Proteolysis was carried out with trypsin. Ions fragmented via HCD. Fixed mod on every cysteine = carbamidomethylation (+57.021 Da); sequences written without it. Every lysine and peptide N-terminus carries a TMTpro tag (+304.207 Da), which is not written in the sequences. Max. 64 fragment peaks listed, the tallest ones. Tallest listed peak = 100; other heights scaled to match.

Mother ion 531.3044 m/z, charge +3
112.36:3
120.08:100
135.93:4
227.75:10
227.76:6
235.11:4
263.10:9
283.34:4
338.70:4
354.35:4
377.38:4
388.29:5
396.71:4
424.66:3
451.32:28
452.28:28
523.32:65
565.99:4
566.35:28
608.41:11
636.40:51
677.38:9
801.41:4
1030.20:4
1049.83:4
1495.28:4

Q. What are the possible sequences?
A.
- FALFDQDK: good

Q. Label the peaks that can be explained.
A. 120.08 is imm(F), 235.11 is int(FD-CO), 263.10 is int(FD), 396.71 is y4-NH3++, 451.32 is y1, 452.28 is b1, 523.32 is b2, 566.35 is y2, 608.41 is a3, 636.40 is b3, 677.38 is y3-NH3

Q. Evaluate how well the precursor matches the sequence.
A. The deviation from the calculated m/z of 531.3040 is +0.7 ppm.

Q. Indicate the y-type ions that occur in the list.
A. y1 and y2.